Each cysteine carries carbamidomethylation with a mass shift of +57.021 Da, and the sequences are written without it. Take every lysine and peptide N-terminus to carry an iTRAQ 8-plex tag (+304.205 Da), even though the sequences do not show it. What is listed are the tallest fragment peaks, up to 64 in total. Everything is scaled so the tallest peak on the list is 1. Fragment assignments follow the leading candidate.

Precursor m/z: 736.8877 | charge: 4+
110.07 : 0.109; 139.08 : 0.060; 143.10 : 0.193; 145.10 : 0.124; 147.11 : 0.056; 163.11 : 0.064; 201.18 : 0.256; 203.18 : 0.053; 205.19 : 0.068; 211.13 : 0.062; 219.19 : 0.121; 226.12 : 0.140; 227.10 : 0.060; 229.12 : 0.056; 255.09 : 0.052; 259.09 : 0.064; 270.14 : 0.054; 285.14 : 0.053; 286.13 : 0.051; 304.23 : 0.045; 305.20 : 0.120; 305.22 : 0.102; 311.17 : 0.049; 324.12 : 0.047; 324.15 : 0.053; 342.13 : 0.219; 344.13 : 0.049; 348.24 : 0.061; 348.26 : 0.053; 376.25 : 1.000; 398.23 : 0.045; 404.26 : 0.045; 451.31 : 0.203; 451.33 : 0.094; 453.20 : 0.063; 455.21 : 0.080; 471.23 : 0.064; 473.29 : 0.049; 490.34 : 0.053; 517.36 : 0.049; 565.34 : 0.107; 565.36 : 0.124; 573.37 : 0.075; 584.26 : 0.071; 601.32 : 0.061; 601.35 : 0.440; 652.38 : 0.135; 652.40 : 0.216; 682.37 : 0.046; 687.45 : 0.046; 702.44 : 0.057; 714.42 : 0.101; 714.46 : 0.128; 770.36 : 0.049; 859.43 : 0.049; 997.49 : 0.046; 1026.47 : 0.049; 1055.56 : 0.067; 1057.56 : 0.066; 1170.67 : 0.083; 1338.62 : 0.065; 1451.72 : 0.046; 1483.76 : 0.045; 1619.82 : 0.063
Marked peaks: 451.31 y1; 565.36 y2; 652.40 y3; 376.25 b1; 473.29 b2; 601.35 b3; 714.46 b4; 1055.56 b7; 1483.76 b10; 348.26 a1; 573.37 a3; 342.13 PED internal; 110.07 immonium H
ID: APQLPEDIEWHFIGNLQSNK
Confidence: 90%
Not ruled out: n/a
Modified residues: only the fixed ones; Formula: C120[13C]14H206N34[15N]2O38; Precursor mass error: -16.5 ppm; Bond coverage: 9 of 19; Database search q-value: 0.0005; Precursor neutral mass: 2943.522 Da

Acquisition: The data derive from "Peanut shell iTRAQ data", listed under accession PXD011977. Origin (species): Arachis hypogaea. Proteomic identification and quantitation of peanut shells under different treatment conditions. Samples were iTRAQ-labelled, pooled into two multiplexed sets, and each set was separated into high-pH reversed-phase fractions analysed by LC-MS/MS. Sample details: run type: fraction series; material: shell; extract: high-pH reversed-phase peptide fraction; itraq channels: mixed treatment conditions. Cleaved with trypsin. Acquisition instrument: TripleTOF 5600.